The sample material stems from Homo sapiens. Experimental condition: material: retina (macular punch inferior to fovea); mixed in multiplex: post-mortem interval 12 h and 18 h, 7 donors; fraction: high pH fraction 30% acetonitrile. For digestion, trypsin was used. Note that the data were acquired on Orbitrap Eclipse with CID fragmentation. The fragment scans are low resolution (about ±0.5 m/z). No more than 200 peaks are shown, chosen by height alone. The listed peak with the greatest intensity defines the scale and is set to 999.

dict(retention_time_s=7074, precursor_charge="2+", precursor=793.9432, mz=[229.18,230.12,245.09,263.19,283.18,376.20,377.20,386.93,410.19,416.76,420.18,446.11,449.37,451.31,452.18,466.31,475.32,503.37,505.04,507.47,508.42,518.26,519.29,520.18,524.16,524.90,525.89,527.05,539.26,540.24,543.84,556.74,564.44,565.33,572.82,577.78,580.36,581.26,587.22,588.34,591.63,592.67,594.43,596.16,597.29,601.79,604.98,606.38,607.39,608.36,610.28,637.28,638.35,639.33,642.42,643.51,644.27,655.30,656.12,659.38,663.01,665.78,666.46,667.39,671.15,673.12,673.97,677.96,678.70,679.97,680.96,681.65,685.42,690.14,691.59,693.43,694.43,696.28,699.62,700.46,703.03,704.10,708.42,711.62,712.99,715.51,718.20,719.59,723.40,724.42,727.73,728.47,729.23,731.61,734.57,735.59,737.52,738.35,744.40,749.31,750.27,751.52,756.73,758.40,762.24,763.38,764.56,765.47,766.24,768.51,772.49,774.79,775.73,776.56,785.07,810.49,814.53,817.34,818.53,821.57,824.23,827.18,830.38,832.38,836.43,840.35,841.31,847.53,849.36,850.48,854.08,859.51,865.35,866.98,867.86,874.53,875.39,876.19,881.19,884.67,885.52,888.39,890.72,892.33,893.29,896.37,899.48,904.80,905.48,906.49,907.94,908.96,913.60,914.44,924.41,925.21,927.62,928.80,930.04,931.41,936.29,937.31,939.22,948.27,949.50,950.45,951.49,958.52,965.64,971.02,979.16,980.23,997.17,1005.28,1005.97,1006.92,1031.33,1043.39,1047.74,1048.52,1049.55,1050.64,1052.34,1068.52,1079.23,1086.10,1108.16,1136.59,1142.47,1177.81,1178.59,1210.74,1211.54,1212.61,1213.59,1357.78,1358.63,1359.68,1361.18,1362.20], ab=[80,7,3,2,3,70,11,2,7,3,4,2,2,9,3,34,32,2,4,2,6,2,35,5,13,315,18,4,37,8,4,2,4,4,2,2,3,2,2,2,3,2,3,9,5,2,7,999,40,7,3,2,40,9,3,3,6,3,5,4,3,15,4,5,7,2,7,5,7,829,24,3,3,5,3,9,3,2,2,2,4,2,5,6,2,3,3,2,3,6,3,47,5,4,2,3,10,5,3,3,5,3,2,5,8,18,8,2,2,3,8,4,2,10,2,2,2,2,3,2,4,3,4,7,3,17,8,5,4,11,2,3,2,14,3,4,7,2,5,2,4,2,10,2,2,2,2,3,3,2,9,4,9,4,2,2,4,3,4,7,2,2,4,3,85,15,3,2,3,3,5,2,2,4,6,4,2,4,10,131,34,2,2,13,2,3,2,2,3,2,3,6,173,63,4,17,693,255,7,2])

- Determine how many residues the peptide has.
  Residue count: 11.

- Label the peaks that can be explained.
  229.18  y2 +PL
376.20  y3 +F
539.26  y4 +Y
638.35  y5 +V
519.29  b2 +[TMTpro]-DV
949.50  b6
1048.52  b7 +V
1211.54  b8 +Y
1358.63  b9 +F
377.20  y3 13C
520.18  b2 13C
540.24  y4 13C
639.33  y5 13C
950.45  b6 13C
1049.55  b7 13C
1212.61  b8 13C
1359.68  b9 13C

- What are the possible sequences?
  [TMTpro]-DVPFSVVYFPL
ID confidence: 99%

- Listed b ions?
  b2, b6, b7, b8 and b9.

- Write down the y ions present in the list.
  y2, y3, y4 and y5.

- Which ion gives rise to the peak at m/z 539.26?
  Ion y4 is the peak at m/z 539.26: the last 4 residues (YFPL), charge 1+.